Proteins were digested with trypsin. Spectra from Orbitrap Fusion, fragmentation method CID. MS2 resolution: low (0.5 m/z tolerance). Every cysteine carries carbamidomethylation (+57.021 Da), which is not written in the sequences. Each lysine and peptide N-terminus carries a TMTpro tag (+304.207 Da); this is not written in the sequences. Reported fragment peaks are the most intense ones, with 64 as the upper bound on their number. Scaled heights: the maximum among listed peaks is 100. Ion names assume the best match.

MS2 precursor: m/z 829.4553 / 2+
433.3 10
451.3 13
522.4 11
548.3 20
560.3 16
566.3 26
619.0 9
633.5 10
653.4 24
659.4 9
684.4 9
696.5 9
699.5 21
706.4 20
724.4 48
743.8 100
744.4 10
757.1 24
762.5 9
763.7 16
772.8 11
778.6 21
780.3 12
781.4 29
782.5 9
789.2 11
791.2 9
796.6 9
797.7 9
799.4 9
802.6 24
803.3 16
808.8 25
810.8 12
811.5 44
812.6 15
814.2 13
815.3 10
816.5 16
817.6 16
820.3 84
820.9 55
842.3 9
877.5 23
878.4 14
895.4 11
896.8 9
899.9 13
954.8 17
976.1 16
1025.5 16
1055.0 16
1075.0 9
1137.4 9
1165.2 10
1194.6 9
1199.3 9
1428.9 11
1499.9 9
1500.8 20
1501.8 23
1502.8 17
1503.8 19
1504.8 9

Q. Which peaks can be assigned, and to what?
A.
451.3	y1
522.4	y2
781.4	y4
1025.5	y6
433.3	b1
633.5	b3
762.5	b4
877.5	b5
744.4	b4-H2O
820.3	p-H2O²⁺
782.5	y4+i
878.4	b5+i

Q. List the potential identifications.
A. QTVEDMQAK - very strong, 98%

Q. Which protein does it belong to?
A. TBC1 domain family member 31 (TBC1D31, Q96DN5), residues 707 to 715.